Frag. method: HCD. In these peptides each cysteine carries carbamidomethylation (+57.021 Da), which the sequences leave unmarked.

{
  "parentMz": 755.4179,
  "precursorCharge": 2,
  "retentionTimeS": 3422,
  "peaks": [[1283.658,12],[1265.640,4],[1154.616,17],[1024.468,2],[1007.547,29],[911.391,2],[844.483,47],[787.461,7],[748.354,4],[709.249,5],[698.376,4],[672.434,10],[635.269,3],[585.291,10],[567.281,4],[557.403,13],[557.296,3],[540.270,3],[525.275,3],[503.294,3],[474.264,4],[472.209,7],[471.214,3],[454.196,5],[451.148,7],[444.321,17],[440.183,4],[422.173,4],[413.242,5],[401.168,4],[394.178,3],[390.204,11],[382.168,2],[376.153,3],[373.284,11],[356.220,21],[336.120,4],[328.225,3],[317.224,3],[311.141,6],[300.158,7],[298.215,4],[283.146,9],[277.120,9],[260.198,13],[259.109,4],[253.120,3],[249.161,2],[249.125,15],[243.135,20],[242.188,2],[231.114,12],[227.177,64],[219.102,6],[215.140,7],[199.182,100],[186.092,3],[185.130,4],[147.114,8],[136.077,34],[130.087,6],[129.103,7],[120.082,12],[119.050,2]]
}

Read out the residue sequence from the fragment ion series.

The precursor, m/z 755.4179 with charge state 2+, has neutral mass 1508.821 Da.

y ions, from the C-terminus, starting at water plus a proton (19.018):
y1 147.114: +128.096 = K
y2 260.198: +113.084 = L/I
y3 373.284: +113.086 = L/I
y4 444.321: +71.037 = A
y5 557.403: +113.082 = L/I
y6 672.434: +115.031 = D
y7 787.461: +115.027 = D
y8 844.483: +57.022 = G
y9 1007.547: +163.064 = Y
y10 1154.616: +147.069 = F
y11 1283.658: +129.042 = E
Difference between MH+ and the last y ion: 226.17 = perhaps L/I + L/I

b series from the N-terminal end, starting value H+ (1.007):
b2 227.177: +226.170 = perhaps L/I + L/I
b3 356.220: +129.043 = E
b4 503.294: +147.074 = F

So far the sequence reads <226.170>EFYGDDLALLK, with masses in place of the unread parts. L = Leu or Ile.

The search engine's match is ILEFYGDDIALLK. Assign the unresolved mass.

226.170: IL, 226.168 by calculation
Calculated mass 1508.813 Da; observed 1508.821 Da.

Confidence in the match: 99%
Fragment matches:
imm F 120.082
y1-H2O 129.103
y1-NH3 130.087
imm Y 136.077
y1 147.114
internal IA 185.130
a2 199.182
internal LE-CO 215.140
b2 227.177
y2-H2O 242.188
internal LE 243.135
internal EF-CO 249.125
internal EF-H2O 259.109
y2 260.198
internal EF 277.120
internal FY-CO 283.146
internal IAL 298.215
internal DIA 300.158
internal FY 311.141
a3 328.225
internal YGD 336.120
b3 356.220
y3 373.284
internal LEF 390.204
internal GDDI 401.168
internal DIAL 413.242
internal EFY-H2O 422.173
internal EFY 440.183
y4 444.321
internal YGDD 451.148
b4 503.294
y5 557.403
y6 672.434
y7 787.461
y8 844.483
y9 1007.547
y10 1154.616
y11-H2O 1265.640
y11 1283.658